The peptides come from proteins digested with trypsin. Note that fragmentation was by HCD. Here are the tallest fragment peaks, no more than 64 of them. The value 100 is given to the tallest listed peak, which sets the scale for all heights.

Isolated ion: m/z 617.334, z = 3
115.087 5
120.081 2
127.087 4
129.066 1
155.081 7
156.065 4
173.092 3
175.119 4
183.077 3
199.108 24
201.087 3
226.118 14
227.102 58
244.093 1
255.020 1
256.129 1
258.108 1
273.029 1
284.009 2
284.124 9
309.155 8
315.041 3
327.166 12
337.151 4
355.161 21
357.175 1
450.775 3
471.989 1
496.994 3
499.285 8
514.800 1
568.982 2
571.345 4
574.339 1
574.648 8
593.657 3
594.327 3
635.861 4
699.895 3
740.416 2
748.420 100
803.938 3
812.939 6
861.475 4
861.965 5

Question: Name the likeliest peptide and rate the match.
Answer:
#1 AGPEPQELQGIRQALSR 0.99

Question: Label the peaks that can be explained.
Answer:
127.087: int GP-CO
129.066: b2
155.081: int GP
175.119: y1
199.108: int PE-CO
226.118: b3
227.102: int PE
258.108: int QE
284.124: int GPE
327.166: a4
337.151: b4-H2O
355.161: b4
450.775: y8++
514.800: y9++
571.345: y10++
574.648: y15+++
593.657: y16+++
635.861: y11++
699.895: y12++
748.420: y13++
803.938: y14-H2O++
812.939: y14++
861.475: y15++